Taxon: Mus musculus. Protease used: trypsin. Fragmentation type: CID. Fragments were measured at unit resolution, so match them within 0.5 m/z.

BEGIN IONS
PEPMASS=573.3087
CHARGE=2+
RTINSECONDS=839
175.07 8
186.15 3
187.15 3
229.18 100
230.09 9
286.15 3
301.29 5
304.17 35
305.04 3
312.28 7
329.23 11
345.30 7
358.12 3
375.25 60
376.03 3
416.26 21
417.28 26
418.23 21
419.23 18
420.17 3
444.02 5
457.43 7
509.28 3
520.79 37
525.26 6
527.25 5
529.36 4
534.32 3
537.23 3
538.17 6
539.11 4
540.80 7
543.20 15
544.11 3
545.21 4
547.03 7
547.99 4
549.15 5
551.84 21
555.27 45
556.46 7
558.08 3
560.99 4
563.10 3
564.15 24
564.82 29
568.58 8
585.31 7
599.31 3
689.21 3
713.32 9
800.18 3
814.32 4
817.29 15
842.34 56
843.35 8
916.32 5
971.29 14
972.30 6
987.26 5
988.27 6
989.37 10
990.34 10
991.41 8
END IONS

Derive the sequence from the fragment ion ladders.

Precursor m/z 573.3087 at 2+ works out to 1144.603 Da neutral mass.

y series | from C-terminus | start H2O + H+ (19.018):
y1 175.07: +156.05 = R
y2 304.17: +129.10 = E
y? 689.21: +385.04 = a stretch that the mass alone does not identify
y? 817.29: +128.08 = Q
The last y ion falls 328.32 short of MH+, which corresponds to V with the terminal +229.16

The b ladder begins at 1.007 (a proton) and is read from the N-terminus:
b1 329.23: +328.22 = V with the terminal +229.16
b3 585.31: +256.08 = tentatively Q + Q
b4 713.32: +128.01 = Q
b5 842.34: +129.02 = E
b6 971.29: +128.95 = E
Going from the last b ion to the whole peptide (MH+ minus water): 156.31 = R

Between the cleavages of b 585.31 and y 689.21, by the precursor mass: 127.90 = Q

The sequence assigned to this spectrum is (+229.16)-VQQQEER, and its computed mass is 1144.604 Da.

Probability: 0.98
Interpreted peaks:
175.07 y1
286.15 y2-H2O
301.29 a1
304.17 y2
329.23 b1
543.20 y4-H2O
564.15 p-H2O 2+
585.31 b3
689.21 y5
713.32 b4
800.18 y6-NH3
817.29 y6
842.34 b5
843.35 b5 13C
971.29 b6
972.30 b6 13C